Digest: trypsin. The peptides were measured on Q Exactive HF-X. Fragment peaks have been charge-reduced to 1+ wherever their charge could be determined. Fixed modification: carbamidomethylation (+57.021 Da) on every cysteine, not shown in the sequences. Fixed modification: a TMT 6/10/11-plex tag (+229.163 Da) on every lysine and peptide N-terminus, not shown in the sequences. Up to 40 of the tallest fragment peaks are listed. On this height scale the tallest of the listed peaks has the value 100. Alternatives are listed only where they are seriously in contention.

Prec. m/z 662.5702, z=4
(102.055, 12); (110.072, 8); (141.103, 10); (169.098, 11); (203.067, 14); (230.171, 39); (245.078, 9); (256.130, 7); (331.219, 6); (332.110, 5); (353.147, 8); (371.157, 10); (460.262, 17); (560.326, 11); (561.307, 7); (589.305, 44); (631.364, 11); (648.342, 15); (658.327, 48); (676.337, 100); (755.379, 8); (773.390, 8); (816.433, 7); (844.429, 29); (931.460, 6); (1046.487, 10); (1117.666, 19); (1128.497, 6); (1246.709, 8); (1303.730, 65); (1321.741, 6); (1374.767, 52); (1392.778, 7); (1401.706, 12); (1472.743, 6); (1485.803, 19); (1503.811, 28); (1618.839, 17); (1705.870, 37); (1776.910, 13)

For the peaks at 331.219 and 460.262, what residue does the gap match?
Gap: 129.043 | Match: glutamate (E) | Residue mass: 129.043

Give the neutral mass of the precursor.
That works out to 2646.252 Da: (m/z − 1.00728) × 4.

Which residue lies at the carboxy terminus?
Aspartate, D.

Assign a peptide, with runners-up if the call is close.
TEESPASDEAGEKEAKS(+79.97)D
Confidence in the match: 0.99

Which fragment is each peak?
y8 1401.706, y9 1472.743, b1 331.219, b2 460.262, b3 589.305, b4 676.337, b5 773.390, b6 844.429, b7 931.460, b8 1046.487, y2-H3PO4 203.067, y3-H3PO4 560.326, y4-H3PO4 631.364, y6-H3PO4 1117.666, y7-H3PO4 1246.709, y8-H3PO4 1303.730, y9-H3PO4 1374.767, y10-H3PO4 1503.811, y11-H3PO4 1618.839, y12-H3PO4 1705.870, y13-H3PO4 1776.910, b4-H2O 658.327, b5-H2O 755.379, a3 561.307, a4 648.342, a6 816.433, internal PA-CO 141.103, internal PA 169.098, internal DE 245.078, internal SPA 256.130, internal SDE 332.110, internal PASD 371.157, E immonium 102.055, tag ion 230.171